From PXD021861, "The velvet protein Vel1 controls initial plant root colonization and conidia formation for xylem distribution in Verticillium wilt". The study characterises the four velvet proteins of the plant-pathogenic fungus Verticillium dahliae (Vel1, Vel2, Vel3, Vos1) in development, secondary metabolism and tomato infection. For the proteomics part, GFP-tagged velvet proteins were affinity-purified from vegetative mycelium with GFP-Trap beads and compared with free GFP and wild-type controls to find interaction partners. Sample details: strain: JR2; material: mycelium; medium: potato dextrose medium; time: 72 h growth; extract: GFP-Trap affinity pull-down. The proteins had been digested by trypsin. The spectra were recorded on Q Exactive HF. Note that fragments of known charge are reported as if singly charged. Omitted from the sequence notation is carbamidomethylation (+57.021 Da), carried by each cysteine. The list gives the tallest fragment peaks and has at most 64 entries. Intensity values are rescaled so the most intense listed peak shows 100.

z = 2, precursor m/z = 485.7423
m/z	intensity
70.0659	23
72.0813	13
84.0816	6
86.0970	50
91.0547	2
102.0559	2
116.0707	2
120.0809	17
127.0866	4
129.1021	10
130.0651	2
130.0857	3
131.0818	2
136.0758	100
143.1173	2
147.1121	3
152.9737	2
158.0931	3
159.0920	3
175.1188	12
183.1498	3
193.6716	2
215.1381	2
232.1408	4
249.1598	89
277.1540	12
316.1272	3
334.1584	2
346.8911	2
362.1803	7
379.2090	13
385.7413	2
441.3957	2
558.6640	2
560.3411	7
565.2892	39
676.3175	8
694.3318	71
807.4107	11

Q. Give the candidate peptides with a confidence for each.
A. YIEWFGR
Certainty: 99%

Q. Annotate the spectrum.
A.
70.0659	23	?
72.0813	13	?
84.0816	6	?
86.0970	50	L/I immonium
91.0547	2	?
102.0559	2	E immonium
116.0707	2	?
120.0809	17	F immonium
127.0866	4	?
129.1021	10	?
130.0651	2	?
130.0857	3	?
131.0818	2	?
136.0758	100	Y immonium
143.1173	2	?
147.1121	3	?
152.9737	2	?
158.0931	3	y1-NH3+
159.0920	3	W immonium
175.1188	12	y1+
183.1498	3	?
193.6716	2	?
215.1381	2	?
232.1408	4	y2+
249.1598	89	a2+
277.1540	12	b2+
316.1272	3	int EW
334.1584	2	?
346.8911	2	?
362.1803	7	y3-NH3+
379.2090	13	y3+
385.7413	2	?
441.3957	2	?
558.6640	2	?
560.3411	7	?
565.2892	39	y4+
676.3175	8	y5-H2O+
694.3318	71	y5+
807.4107	11	y6+

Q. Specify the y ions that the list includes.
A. y1, y2, y3, y4, y5 and y6.